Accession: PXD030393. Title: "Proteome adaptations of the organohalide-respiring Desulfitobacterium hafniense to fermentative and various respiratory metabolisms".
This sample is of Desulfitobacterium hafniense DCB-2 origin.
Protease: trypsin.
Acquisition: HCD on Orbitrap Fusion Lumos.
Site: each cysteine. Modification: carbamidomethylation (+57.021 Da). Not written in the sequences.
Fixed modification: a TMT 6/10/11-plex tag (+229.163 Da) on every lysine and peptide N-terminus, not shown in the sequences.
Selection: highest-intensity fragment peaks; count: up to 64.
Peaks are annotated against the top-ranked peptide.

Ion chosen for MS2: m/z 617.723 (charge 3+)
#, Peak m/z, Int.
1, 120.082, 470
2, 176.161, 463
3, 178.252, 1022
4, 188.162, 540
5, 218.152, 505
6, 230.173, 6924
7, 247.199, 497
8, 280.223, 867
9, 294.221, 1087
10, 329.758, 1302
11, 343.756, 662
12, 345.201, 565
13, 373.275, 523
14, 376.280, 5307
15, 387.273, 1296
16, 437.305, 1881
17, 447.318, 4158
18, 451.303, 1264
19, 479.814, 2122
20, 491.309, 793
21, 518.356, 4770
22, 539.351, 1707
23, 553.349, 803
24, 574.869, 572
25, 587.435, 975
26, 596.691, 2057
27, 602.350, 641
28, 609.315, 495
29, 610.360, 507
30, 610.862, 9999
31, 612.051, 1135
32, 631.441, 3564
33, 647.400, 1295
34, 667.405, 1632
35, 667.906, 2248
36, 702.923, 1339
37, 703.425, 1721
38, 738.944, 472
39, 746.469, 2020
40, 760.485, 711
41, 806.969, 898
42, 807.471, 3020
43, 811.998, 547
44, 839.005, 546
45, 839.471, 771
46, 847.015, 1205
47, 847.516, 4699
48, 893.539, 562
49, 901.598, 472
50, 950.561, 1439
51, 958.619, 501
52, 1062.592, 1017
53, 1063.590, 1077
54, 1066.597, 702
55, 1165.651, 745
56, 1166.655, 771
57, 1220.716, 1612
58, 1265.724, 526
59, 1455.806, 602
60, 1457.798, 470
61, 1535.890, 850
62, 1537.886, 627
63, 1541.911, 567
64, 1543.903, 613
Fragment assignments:
mz,ion
376.280,y1
447.318,y2
518.356,y3
631.441,y4
746.469,y5
893.539,y6
950.561,y7
1165.651,y9
587.435,b1
294.221,b1²⁺
343.756,b2²⁺
387.273,b3²⁺
901.598,b4
451.303,b4²⁺
958.619,b5
479.814,b5²⁺
553.349,b6²⁺
1220.716,b7
610.862,b7²⁺
667.405,b8²⁺
702.923,b9²⁺
602.350,b7-NH3²⁺
612.051,precursor-NH3³⁺
120.082,immonium F
230.173,intact tag
667.906,b8²⁺ 13C
703.425,b9²⁺ 13C
1166.655,y9 13C
Candidate sequences:
1. KVSQGFDLAAK (99%)
Modified residues: only the fixed ones
Monoisotopic mass: 1850.1234 Da
Backbone bonds with an ion: 10 of 10